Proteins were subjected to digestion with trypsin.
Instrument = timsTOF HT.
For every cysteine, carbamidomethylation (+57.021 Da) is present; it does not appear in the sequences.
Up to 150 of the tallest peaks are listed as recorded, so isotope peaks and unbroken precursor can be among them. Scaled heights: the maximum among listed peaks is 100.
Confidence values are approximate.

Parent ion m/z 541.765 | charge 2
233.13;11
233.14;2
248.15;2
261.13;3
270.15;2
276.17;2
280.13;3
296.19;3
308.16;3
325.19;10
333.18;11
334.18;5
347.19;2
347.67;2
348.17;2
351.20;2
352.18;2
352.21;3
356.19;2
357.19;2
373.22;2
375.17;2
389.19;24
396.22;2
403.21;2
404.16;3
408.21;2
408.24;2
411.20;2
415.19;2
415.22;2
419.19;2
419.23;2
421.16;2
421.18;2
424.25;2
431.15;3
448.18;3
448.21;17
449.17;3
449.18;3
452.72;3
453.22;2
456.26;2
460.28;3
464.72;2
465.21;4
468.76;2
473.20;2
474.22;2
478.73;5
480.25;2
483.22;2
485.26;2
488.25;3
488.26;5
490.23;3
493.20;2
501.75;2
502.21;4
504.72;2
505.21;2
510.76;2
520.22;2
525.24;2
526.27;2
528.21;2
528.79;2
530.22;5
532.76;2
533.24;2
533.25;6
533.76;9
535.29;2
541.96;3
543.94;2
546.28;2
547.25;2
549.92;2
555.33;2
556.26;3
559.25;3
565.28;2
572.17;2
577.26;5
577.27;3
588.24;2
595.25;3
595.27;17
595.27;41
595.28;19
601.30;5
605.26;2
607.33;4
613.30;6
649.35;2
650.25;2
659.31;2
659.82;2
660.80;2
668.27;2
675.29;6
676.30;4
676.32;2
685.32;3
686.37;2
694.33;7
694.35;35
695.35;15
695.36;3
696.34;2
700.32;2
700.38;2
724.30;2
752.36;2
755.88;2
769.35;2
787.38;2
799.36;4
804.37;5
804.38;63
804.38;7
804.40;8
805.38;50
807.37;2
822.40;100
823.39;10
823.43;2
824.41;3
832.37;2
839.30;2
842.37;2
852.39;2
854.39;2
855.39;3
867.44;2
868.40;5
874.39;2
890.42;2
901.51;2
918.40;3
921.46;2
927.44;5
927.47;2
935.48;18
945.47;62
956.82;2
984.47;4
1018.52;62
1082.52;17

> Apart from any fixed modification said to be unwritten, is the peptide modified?
Yes - oxidation on M1.

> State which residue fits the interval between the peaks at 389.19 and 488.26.
A difference of 99.07 is observed; it matches valine (V), residue mass 99.07.

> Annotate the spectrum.
333.18 y3 +GEK | 448.21 y4 +D | 595.27 y5 +F | 694.35 y6 +V | 347.67 y6^2+ | 822.40 y7 +Q | 935.48 y8 +I | 261.13 b2 +M[Oxidation]I | 389.19 b3 +Q | 488.26 b4 +V | 807.37 b7 +FDG | 577.26 y5-18 | 676.32 y6-18 | 804.38 y7-18 | 325.19 b3-64 | 918.40 b8-18 | 233.13 a2 | 532.76 p-18^2+ | 533.25 p-17^2+ | 1082.52 p | 419.19 VFDG internal | 490.23 QVFD internal | 334.18 y3 M+1 | 348.17 y6^2+ M+1 | 695.35 y6 M+1

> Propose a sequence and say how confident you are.
1) M[Oxidation]IQVFDGEK (99%)